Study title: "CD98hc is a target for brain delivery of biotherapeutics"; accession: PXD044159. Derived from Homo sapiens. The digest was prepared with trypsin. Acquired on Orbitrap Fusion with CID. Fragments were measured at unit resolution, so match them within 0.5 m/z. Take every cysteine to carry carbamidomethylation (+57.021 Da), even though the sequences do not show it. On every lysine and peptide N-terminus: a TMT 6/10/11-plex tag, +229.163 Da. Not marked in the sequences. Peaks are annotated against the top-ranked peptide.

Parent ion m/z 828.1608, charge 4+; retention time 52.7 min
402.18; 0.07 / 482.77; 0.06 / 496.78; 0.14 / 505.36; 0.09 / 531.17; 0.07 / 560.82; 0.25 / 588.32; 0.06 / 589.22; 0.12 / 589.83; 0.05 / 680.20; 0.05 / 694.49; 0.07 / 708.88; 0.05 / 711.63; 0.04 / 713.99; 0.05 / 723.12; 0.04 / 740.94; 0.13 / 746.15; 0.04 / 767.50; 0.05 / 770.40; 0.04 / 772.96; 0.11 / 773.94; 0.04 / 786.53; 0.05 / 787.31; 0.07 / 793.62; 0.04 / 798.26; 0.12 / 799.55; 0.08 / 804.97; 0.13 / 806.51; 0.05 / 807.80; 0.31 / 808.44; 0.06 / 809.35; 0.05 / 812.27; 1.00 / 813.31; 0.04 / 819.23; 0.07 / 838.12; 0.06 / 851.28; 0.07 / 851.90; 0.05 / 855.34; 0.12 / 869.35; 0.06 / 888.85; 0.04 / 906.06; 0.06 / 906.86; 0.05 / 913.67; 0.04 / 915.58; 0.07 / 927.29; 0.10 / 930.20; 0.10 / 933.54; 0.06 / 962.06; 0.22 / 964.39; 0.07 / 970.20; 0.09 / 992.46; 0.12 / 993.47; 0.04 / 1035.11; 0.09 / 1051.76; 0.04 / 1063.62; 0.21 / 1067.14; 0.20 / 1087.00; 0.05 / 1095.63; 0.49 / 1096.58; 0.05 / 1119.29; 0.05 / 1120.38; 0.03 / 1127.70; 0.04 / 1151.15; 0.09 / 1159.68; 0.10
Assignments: b2 402.18; b8^2+ 496.78; b3 531.17; b9^2+ 560.82; b4 588.32; b10^2+ 589.22; y15^2+ 740.94; b6 798.26; y17^2+ 804.97; b7 855.34; y18^2+ 869.35; b17^2+ 915.58; y29^3+ 927.29; y19^2+ 933.54; y20^2+ 962.06; y30^3+ 970.20; b8 or b19^2+ 992.46; y22^2+ 1067.14; y23^2+ 1095.63; y24^2+ 1159.68
Rank 1: GDEGPIGHQGPIGQEGAPGRP[Oxidation]GSPGLP[Oxidation]GMP[Oxidation]GR [10%]; alternatively GDEGPIGHQGPIGQEGAP[Oxidation]GRPGSPGLP[Oxidation]GMP[Oxidation]GR [10%]; alternatively GDEGPIGHQGPIGQEGAPGRP[Oxidation]GSP[Oxidation]GLP[Oxidation]GMPGR [5%]; alternatively GDEGPIGHQGPIGQEGAPGRP[Oxidation]GSP[Oxidation]GLPGMP[Oxidation]GR [5%]
Observed mass: 3308.614 Da